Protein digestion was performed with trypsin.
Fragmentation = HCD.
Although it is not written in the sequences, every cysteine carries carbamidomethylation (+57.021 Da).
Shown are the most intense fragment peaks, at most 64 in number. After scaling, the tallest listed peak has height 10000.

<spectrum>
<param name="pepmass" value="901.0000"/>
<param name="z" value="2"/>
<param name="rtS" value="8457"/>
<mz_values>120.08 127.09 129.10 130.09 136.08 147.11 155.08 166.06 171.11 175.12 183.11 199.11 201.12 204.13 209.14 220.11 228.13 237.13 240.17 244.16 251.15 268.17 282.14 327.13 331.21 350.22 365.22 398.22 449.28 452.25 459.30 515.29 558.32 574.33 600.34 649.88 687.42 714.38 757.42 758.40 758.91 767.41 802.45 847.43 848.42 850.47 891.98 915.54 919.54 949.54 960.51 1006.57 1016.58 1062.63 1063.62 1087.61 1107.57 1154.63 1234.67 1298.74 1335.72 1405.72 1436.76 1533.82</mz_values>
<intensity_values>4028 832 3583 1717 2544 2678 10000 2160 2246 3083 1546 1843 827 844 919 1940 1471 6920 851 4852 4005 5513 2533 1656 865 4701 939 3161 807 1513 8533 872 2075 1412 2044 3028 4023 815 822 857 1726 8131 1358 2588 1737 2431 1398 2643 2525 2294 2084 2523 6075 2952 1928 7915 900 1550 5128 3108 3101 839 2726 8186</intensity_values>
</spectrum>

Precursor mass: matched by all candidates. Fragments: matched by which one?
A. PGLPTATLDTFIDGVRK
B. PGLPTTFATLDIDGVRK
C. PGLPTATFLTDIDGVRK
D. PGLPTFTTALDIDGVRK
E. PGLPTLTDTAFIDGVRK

B, PGLPTTFATLDIDGVRK.

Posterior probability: 90%
Peak annotations: [(155.08, "b2+"), (459.30, "y4+"), (1533.82, "y14+"), (767.41, "y14++"), (1087.61, "y10+"), (1016.58, "y9+"), (268.17, "b3+"), (1234.67, "y11+"), (120.08, "immonium F"), (687.42, "y6+"), (129.10, "y1-H2O+"), (1335.72, "y12+"), (1436.76, "y13+"), (147.11, "y1+"), (915.54, "y8+"), (171.11, "GL internal"), (199.11, "PT internal"), (758.91, "y14-NH3++"), (130.09, "y1-NH3+"), (574.33, "y5+"), (891.98, "precursor-H2O++"), (802.45, "y7+"), (365.22, "b4+"), (758.40, "y14-H2O++"), (240.17, "a3+"), (127.09, "a2+"), (714.38, "b7+")]